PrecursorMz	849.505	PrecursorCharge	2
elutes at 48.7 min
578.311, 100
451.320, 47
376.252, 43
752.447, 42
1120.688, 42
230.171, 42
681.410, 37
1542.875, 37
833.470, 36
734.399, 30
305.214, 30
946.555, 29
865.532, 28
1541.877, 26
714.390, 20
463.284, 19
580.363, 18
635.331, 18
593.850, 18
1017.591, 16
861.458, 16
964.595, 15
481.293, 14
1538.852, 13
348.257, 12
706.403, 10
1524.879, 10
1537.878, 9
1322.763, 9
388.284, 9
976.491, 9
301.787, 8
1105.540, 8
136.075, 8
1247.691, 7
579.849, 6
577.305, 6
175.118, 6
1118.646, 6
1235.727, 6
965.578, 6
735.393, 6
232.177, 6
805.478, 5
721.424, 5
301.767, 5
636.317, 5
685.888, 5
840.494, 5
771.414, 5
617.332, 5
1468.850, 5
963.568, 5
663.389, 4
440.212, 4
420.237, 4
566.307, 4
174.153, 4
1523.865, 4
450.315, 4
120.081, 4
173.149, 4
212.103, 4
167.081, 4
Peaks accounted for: y1 +K[TMTpro] 451.32; y2 +E 580.36; y3 +T 681.41; y4 +A 752.45; y5 +I 865.53; y6 +V 964.60; y8 +GV 1120.69; y9 +N[Deamidated] 1235.73; b1 +[TMTpro]-A 376.25; b2 +S 463.28; b3 +N[Deamidated] 578.31; b4 +G 635.33; b5 +V 734.40; b6 +V 833.47; b7 +I 946.56; b8 +A 1017.59; b9 +T 1118.65; b10 +E 1247.69; a1 348.26; a5 706.40; a6 805.48; prec-H2O²⁺ 840.49; intact tag 305.21
Best match: [TMTpro]-ASN[Deamidated]GVVIATEK[TMTpro] [0.99]
Intensity explained: 62%; Cleavages seen: 10 of 10; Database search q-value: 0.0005; Observed mass: 1696.995 Da

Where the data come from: The sample material stems from Arabidopsis thaliana. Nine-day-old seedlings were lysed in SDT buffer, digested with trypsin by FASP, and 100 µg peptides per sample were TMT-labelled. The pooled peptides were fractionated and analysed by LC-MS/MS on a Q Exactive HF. The sample: material: seedlings; medium: MS solid medium. The peptides come from proteins digested with trypsin. Note that the data were acquired on Q Exactive HF with HCD fragmentation.